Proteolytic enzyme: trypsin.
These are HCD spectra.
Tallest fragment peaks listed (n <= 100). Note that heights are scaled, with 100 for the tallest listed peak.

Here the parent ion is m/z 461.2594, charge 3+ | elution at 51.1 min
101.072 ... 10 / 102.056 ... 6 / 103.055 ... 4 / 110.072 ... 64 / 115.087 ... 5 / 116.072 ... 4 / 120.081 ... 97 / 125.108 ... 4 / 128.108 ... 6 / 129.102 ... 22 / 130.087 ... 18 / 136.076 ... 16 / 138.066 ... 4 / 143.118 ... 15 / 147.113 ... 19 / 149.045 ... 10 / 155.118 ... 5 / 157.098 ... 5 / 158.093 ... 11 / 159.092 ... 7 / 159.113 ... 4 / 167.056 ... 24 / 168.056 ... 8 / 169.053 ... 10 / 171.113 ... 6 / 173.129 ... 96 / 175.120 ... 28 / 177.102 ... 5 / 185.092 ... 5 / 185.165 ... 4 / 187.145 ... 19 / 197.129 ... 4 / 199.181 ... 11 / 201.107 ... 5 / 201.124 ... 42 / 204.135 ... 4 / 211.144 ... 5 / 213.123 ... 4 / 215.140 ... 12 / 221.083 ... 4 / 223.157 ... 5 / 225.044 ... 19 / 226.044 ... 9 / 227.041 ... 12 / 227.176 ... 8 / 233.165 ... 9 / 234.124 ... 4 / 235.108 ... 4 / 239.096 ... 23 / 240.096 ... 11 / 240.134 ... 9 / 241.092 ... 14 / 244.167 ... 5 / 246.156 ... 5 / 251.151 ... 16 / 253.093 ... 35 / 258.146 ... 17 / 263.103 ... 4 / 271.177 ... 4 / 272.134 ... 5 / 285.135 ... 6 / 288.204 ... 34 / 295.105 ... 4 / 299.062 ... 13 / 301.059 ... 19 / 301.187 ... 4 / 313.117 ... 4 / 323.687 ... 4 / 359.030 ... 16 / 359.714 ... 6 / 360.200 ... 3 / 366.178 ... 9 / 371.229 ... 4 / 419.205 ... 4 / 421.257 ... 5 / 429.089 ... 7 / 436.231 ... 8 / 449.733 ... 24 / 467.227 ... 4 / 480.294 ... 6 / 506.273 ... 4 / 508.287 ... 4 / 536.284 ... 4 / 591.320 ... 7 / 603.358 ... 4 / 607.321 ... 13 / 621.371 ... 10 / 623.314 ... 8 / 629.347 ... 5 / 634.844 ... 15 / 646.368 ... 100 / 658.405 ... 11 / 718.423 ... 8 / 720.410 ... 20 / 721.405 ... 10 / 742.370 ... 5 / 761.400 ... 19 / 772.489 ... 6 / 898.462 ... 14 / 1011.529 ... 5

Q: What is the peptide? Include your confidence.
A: LSGLLHDPLFNR
Confidence: near certain
Next best: none close

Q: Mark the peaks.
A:
| m/z | ion |
|---|---|
| 175.120 | y1 |
| 436.231 | y3 |
| 646.368 | y5 |
| 323.687 | y5++ |
| 761.400 | y6 |
| 898.462 | y7 |
| 449.733 | y7++ |
| 1011.529 | y8 |
| 506.273 | y8++ |
| 591.320 | y10++ |
| 634.844 | y11++ |
| 201.124 | b2 |
| 258.146 | b3 |
| 371.229 | b4 |
| 621.371 | b6 |
| 158.093 | y1-NH3 |
| 272.134 | y2-NH3 |
| 419.205 | y3-NH3 |
| 629.347 | y5-NH3 |
| 240.134 | b3-H2O |
| 603.358 | b6-H2O |
| 173.129 | a2 |
| 143.118 | internal GL-CO |
| 171.113 | internal GL |
| 199.181 | internal LL-CO |
| 211.144 | internal PL |
| 223.157 | internal LH-CO |
| 227.176 | internal LL |
| 251.151 | internal LH |
| 253.093 | internal HD |
| 366.178 | internal LHD |
| 421.257 | internal GLLH |
| 110.072 | imm(H) |
| 120.081 | imm(F) |

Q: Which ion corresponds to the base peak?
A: Peak m/z 646.368 -> y5: the last 5 residues (PLFNR), charge 1+.

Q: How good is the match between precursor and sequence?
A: The theoretical value, m/z 461.2577, yields a relative error of +3.6 ppm.